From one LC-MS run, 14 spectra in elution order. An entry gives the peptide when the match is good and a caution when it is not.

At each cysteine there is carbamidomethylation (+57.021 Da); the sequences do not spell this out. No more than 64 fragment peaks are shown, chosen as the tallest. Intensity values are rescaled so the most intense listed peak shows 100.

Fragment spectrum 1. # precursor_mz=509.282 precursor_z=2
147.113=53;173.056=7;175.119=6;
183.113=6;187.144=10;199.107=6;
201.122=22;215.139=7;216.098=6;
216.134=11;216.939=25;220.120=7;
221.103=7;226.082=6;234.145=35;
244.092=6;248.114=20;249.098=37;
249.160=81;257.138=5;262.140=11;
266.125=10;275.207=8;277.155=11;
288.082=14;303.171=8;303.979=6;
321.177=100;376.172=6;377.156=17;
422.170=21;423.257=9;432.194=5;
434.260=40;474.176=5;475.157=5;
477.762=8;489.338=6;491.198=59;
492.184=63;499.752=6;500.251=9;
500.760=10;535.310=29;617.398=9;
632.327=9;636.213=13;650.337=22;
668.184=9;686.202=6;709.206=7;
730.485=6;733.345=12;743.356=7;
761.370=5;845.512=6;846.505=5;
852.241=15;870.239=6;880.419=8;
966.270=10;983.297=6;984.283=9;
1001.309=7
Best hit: GDDLQTIKK [90%]
Calculated mass: 1016.5502 Da; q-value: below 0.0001
Annotated peaks: {"y1": 147.113, "y2": 275.207, "y4": 489.338, "y5": 617.398, "y6": 730.485, "y7": 845.512, "y7(2+)": 423.257, "b2": 173.056, "b3": 288.082, "b7": 743.356}

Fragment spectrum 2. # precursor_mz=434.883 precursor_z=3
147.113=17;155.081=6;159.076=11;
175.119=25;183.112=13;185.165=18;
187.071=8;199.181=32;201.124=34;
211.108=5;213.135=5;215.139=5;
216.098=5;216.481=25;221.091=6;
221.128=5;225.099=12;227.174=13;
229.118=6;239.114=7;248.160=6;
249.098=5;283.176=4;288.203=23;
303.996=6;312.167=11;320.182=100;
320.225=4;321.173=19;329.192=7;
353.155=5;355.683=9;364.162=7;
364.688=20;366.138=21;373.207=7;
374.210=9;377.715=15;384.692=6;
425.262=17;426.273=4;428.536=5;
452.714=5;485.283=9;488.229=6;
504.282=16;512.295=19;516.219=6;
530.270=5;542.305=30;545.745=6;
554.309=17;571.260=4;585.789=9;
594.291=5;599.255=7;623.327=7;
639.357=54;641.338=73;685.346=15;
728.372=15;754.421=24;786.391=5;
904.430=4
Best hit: LVDADGM[+15.9949]TSLHK [90%]
Calculated mass: 1301.6286 Da; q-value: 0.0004; Protein's organism: Bos taurus
Annotated peaks: {"y1": 147.113, "y8(2+)": 452.714, "y9(2+)": 488.229, "y10(2+)": 545.745, "a2": 185.165}
Probably mixed in: EVPGGVGPR, 2+, precursor 434.24. Ions: y1 175.119, b2 229.118, y3 329.192, y5 485.283, y6 542.305, y7 639.357

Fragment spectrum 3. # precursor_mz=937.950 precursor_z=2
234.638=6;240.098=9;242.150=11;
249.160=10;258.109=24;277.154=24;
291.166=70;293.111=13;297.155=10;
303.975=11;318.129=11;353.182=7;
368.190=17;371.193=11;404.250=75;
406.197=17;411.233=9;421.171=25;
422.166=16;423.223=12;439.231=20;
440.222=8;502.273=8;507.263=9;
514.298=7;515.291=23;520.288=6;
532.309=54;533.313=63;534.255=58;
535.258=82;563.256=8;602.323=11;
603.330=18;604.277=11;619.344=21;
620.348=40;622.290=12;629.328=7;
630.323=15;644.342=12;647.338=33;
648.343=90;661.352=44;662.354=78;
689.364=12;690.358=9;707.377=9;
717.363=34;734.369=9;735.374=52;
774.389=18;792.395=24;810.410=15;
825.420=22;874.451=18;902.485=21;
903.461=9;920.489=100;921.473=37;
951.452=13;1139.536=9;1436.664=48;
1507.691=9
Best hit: APAQAPAESTPTYETGQR [60%]
Annotated peaks: {"y8": 951.452, "y10": 1139.536, "y13": 1436.664, "y14": 1507.691, "b4": 368.190, "b5": 439.231, "a5": 411.233}

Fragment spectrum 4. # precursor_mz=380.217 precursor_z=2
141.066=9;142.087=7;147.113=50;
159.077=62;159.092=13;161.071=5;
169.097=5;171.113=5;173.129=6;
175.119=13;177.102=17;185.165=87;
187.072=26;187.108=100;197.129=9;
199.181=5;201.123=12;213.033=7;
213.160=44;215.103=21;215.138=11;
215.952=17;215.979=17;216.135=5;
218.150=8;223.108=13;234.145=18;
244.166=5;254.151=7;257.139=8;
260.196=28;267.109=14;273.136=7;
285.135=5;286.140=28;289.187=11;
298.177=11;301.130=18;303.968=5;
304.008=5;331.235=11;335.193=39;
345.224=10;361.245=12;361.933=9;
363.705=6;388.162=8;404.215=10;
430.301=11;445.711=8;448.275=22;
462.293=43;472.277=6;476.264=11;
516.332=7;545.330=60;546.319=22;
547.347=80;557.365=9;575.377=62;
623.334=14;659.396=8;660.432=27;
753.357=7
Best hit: DVDVALK [98%]
Calculated mass: 758.4174 Da; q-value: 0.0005; Protein's organism: Bos taurus
Annotated peaks: {"y1": 147.113, "y2": 260.196, "y3": 331.235, "y4": 430.301, "y5": 545.330, "b2": 215.103, "a2": 187.108, "internal-DVA": 286.140}
Probably mixed in: SYHYWDAAK, 3+, precursor 380.84. Ions: y2 218.150, y3 289.187, b3 388.162, y4 404.215, y6 753.357

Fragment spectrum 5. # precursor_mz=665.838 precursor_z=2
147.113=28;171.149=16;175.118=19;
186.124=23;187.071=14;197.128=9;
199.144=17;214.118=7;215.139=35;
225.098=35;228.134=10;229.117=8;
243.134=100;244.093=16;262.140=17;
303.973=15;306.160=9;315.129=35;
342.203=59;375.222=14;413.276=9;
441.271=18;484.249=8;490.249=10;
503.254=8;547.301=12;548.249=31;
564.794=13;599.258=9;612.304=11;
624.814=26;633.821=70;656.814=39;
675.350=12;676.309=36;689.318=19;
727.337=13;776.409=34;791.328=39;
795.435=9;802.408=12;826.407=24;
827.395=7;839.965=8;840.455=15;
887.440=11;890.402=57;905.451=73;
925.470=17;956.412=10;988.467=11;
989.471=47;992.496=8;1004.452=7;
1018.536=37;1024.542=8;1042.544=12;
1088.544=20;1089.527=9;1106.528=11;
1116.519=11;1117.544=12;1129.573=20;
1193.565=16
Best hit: LEVVVDQPM[+15.9949]ER [99%]
Calculated mass: 1329.6599 Da; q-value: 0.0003; Protein's organism: Bos taurus
Annotated peaks: {"y1": 175.118, "y4": 548.249, "y5": 676.309, "y6": 791.328, "y7": 890.402, "y8": 989.471, "y9": 1088.544, "b2": 243.134, "b3": 342.203, "b4": 441.271, "y4-CH4SO": 484.249, "y6-CH4SO": 727.337, "y7-CH4SO": 826.407, "y8-CH4SO": 925.470, "y9-CH4SO": 1024.542, "a2": 215.139, "a4": 413.276}
Probably mixed in: ADQIETQQLMR, 2+, precursor 666.83. Ions: b2 187.071, y2 306.160, b3 315.129, y4 547.301, y6 776.409, y7 905.451, y8 1018.536

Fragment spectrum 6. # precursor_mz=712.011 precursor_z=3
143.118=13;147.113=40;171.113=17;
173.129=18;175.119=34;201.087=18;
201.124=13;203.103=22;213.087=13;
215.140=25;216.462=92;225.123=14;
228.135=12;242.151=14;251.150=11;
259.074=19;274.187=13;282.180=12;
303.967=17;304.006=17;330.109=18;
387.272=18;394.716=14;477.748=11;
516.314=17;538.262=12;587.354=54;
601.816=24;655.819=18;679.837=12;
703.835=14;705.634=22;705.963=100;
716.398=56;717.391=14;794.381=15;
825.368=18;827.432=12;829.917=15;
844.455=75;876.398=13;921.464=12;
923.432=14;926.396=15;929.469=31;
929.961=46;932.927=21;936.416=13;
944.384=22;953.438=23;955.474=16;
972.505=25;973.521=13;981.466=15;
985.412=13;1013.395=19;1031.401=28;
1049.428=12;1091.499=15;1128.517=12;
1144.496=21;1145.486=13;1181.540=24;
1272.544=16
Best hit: EM[+15.9949]AEERAESLQQEAEVLR [99%]
Calculated mass: 2133.0008 Da; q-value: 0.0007; Protein's organism: Bos taurus
Annotated peaks: {"y1": 175.119, "y3": 387.272, "y4": 516.314, "y5": 587.354, "y6": 716.398, "y7": 844.455, "y8": 972.505, "y16(2+)": 929.469, "b9": 1049.428, "y7-NH3": 827.432, "y8-NH3": 955.474, "y8-H2O(2+)": 477.748, "b2-CH4SO": 213.087, "b2-H2O": 259.074, "b3-H2O": 330.109, "b8-H2O": 944.384, "b9-H2O": 1031.401, "b10-H2O": 1144.496, "b10-NH3": 1145.486, "b11-H2O": 1272.544}

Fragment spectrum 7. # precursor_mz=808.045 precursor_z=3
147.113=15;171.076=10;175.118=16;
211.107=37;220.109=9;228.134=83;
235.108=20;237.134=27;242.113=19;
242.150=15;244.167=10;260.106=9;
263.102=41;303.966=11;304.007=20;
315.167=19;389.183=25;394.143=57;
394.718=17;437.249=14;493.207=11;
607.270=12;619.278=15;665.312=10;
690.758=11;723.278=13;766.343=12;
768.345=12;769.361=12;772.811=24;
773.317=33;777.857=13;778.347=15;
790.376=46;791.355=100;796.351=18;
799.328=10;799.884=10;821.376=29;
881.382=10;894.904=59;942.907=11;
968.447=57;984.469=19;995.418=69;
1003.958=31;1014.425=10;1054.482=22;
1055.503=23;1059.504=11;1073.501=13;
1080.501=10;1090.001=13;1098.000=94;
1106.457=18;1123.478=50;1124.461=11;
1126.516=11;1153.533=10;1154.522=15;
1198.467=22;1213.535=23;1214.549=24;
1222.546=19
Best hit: VQSTAFFSGGQVSSDKDEDYVR [99%]
Calculated mass: 2421.1084 Da; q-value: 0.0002; Protein's organism: Bos taurus
Annotated peaks: {"y1": 175.118, "y3": 437.249, "y6": 796.351, "y9": 1126.516, "y10": 1213.535, "y10(2+)": 607.270, "y14(2+)": 777.857, "y15(2+)": 821.376, "y16(2+)": 894.904, "y17(2+)": 968.447, "y18(2+)": 1003.958, "y19(2+)": 1054.482, "y20(2+)": 1098.000, "b2": 228.134, "b3": 315.167, "y6-H2O": 778.347, "y21-NH3(2+)": 1153.533, "b2-NH3": 211.107, "y10 13C": 1214.549}
Probably mixed in: DFMVQGGDFSEGNGR, 2+, precursor 808.35. Ions: b2 263.102, b3 394.143, y6 619.278, y8 881.382, y10 995.418, y11 1123.478, y12 1222.546

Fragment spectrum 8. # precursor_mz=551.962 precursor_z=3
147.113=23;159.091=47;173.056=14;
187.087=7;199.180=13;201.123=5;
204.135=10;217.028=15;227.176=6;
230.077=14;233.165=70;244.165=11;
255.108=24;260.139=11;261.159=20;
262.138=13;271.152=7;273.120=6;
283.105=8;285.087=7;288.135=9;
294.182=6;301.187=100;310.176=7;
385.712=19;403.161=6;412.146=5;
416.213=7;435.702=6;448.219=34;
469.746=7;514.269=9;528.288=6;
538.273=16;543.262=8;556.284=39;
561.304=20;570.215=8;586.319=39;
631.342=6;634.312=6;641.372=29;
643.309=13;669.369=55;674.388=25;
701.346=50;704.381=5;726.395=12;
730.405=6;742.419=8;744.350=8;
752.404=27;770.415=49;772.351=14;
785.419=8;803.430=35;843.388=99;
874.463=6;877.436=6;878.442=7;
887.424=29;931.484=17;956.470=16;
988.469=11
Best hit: LLEQEALLEQQDPK [90%]
Calculated mass: 1652.8621 Da; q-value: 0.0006; Protein's organism: Bos taurus
Annotated peaks: {"y1": 147.113, "y2": 244.165, "y6": 744.350, "y13(3+)": 514.269, "b2": 227.176, "a2": 199.180}
Probably mixed in: NRPTSITWDGLDPGK, 3+, precursor 552.95. Ions: y2 204.135, b2 271.152, y3 301.187, y4 416.213, b5 556.284, y6 586.319, b6 669.369, y7 701.346, b7 770.415, y8 887.424, y9 988.469

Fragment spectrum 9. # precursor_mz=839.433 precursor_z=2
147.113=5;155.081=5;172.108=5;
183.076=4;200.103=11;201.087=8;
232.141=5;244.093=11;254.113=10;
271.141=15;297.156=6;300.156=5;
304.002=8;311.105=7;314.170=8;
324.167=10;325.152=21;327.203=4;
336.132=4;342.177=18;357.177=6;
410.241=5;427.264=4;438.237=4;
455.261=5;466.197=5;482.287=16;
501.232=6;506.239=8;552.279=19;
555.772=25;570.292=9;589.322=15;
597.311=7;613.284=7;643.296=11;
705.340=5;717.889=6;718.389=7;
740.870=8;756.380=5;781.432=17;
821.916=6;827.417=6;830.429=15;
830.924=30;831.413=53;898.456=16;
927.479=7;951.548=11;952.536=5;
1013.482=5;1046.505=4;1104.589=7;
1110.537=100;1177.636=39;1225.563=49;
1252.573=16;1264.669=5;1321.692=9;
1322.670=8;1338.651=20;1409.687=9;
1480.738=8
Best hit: QDLGSPEGIALDHLGR [99%]
Calculated mass: 1676.8482 Da; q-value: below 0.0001; Protein's organism: Bos taurus
Annotated peaks: {"y2": 232.141, "y4": 482.287, "y5": 597.311, "y7": 781.432, "y9": 951.548, "y11": 1177.636, "y11(2+)": 589.322, "y12": 1264.669, "y13": 1321.692, "y14(2+)": 717.889, "b2": 244.093, "b3": 357.177, "b5": 501.232, "precursor-H2O(2+)": 830.429, "precursor-NH3(2+)": 830.924, "internal-EGI": 300.156, "y14(2+) 13C": 718.389}

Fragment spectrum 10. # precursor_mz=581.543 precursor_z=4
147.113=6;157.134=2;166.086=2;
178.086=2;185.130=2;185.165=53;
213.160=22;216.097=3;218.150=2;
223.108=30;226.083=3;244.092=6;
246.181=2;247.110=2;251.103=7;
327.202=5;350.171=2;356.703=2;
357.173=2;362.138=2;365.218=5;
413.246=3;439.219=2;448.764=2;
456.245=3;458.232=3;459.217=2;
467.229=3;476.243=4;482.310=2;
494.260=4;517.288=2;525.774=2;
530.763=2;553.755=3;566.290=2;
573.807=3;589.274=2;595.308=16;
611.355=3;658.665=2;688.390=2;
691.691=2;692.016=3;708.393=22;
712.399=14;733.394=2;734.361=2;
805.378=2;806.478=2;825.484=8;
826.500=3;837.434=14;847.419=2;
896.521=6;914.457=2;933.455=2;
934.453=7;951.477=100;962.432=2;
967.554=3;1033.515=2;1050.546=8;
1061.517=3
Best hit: SYVM[+15.9949]DIKDSTEAAAITEHVVK [99%]
Calculated mass: 2322.1413 Da; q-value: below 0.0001; Protein's organism: Bos taurus
Annotated peaks: {"y1": 147.113, "y2": 246.181, "y4": 482.310, "y5": 611.355, "y6": 712.399, "y6(2+)": 356.703, "y7": 825.484, "y7(2+)": 413.246, "y8": 896.521, "y8(2+)": 448.764, "y9": 967.554, "y18(3+)": 658.665, "y19(3+)": 691.691, "b2": 251.103, "b3": 350.171, "a2": 223.108, "internal-AAAI": 327.202, "internal-VM[+15.9949]D": 362.138, "internal-TEHV": 467.229}

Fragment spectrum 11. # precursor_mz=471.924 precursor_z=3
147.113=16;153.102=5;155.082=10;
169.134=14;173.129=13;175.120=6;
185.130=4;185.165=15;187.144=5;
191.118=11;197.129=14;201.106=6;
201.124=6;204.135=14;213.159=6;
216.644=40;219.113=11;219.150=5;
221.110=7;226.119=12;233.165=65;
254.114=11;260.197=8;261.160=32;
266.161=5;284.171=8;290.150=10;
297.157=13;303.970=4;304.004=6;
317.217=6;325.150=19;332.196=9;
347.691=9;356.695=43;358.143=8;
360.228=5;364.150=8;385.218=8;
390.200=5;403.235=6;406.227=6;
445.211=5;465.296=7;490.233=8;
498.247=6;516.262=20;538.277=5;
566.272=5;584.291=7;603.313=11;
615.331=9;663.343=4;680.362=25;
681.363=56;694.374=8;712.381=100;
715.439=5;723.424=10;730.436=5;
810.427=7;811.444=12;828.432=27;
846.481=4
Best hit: EAAAFLVPVMTHK [99%]
Calculated mass: 1412.7486 Da; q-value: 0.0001; Protein's organism: Bos taurus
Annotated peaks: {"y1": 147.113, "y2": 284.171, "y3": 385.218, "y4": 516.262, "y5": 615.331, "y6": 712.381, "y6(2+)": 356.695, "y7": 811.444, "y7(2+)": 406.227, "b5": 490.233, "b6": 603.313, "y2-H2O": 266.161, "y4-H2O": 498.247, "y6-H2O": 694.374, "y6-H2O(2+)": 347.691, "b3-H2O": 254.114, "b4-H2O": 325.150, "internal-AAF": 290.150, "internal-AFL": 332.196, "internal-FLV": 360.228, "internal-AAFL": 403.235, "internal-PVMTH": 566.272}

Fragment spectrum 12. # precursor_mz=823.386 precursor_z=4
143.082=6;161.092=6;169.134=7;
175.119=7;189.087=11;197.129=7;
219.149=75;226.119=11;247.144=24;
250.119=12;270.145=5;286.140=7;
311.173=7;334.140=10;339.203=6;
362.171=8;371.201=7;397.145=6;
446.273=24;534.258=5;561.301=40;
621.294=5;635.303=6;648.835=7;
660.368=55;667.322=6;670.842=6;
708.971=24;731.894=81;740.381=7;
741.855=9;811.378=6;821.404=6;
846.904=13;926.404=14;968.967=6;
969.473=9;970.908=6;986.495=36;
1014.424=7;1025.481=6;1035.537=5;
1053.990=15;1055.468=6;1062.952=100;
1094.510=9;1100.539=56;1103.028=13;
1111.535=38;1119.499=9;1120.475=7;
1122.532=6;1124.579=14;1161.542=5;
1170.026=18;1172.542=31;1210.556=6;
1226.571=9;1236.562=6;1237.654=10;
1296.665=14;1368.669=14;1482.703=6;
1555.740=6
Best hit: STYSLSSILTLPSSEYQSHDAYTCEVSHK [90%]
Calculated mass: 3289.5085 Da; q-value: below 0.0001
Annotated peaks: {"y3": 371.201, "y9": 1094.510, "y16(2+)": 970.908, "y17(2+)": 1014.424, "y18(2+)": 1062.952, "y18(3+)": 708.971, "y19(2+)": 1119.499, "y20(2+)": 1170.026, "y21(2+)": 1226.571, "b2": 189.087, "b3-H2O": 334.140, "b5-H2O": 534.258, "b6-H2O": 621.294, "b8-H2O": 821.404, "b10-H2O": 1035.537, "a2": 161.092}

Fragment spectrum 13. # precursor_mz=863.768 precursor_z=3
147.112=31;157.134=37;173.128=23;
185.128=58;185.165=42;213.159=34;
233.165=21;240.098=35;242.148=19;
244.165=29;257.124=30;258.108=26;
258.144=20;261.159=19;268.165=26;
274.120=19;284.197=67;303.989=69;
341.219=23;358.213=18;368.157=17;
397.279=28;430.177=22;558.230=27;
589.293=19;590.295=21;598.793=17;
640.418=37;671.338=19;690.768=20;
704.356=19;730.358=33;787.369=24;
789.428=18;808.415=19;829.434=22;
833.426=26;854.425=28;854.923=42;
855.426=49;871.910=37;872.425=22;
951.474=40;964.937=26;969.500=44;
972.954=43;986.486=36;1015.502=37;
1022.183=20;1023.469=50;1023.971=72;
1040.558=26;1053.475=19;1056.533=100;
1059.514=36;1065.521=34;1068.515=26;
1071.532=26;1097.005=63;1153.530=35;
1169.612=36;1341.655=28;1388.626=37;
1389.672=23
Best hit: AIVLFTSDACGLSDVAHVESLQEK [90%]
Calculated mass: 2588.2792 Da; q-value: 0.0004; Protein's organism: Bos taurus
Annotated peaks: {"y1": 147.112, "y8": 969.500, "y9": 1040.558, "y12": 1341.655, "y12(2+)": 671.338, "y16(2+)": 871.910, "y18(2+)": 972.954, "y19(2+)": 1023.469, "y20(2+)": 1097.005, "y21(2+)": 1153.530, "b2": 185.128, "b3": 284.197, "b4": 397.279, "y2-H2O": 258.144, "y8-H2O": 951.474, "b8-H2O": 829.434, "a2": 157.134, "y19(2+) 13C": 1023.971}

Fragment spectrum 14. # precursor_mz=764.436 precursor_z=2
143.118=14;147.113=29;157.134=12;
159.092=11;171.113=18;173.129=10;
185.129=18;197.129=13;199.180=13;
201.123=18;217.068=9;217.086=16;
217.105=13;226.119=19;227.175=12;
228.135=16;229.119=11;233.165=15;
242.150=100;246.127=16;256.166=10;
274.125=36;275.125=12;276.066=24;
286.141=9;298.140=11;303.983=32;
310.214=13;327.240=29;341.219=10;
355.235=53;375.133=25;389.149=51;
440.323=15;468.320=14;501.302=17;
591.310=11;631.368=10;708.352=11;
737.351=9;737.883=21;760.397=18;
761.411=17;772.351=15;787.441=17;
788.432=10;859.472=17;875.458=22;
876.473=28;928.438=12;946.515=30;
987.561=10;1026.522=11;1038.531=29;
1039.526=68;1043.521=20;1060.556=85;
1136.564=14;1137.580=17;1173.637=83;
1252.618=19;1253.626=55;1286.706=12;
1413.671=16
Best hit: GALLLNSVELEELK [99%]
Calculated mass: 1526.8556 Da; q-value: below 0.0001; Protein's organism: Bos taurus
Annotated peaks: {"y1": 147.113, "y5": 631.368, "y7": 859.472, "y8": 946.515, "y9": 1060.556, "y10": 1173.637, "b3": 242.150, "b4": 355.235, "b5": 468.320, "y9-NH3": 1043.521, "a4": 327.240, "a5": 440.323, "internal-LLN": 341.219}

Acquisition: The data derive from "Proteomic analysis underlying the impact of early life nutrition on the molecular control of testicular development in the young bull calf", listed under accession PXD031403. The sample was taken from Bos taurus. Recorded for this sample: material: testes parenchyma. Proteolytic enzyme: trypsin. Mass spectrometer: Q Exactive. Fragmentation method: HCD.